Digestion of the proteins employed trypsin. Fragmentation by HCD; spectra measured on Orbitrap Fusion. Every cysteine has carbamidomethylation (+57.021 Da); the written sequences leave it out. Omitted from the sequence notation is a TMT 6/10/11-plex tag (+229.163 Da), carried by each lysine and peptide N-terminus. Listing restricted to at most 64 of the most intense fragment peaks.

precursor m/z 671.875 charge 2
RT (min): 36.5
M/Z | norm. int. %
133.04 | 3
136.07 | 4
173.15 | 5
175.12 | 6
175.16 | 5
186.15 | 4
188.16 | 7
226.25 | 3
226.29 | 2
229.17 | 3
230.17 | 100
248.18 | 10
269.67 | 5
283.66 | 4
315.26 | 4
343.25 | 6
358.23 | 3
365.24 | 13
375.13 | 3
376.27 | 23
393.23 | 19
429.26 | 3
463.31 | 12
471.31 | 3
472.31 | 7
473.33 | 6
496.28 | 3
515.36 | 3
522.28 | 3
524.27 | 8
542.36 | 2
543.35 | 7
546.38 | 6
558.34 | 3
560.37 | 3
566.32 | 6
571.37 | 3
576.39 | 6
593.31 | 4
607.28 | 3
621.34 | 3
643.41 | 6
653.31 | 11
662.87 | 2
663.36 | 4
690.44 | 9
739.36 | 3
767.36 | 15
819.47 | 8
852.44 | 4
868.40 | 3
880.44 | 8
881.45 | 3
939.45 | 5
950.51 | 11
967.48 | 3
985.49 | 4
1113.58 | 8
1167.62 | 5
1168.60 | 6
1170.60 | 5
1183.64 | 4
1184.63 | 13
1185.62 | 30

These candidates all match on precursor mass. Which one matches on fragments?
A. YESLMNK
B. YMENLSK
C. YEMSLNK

Option B: YMENLSK. For the b and y ions, the match counts are 5 for A, 12 for B and 7 for C.

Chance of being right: 0.99
Labelled peaks:
  136.07 imm(Y)
  230.17 cleaved tag
  365.24 a1
  375.13 internal-MEN
  376.27 y1
  393.23 b1
  463.31 y2
  496.28 a2
  524.27 b2
  576.39 y3
  653.31 b3
  662.87 prec-18(2+)
  663.36 prec-17(2+)
  690.44 y4
  739.36 a4
  767.36 b4
  819.47 y5
  852.44 a5
  880.44 b5
  950.51 y6
  967.48 b6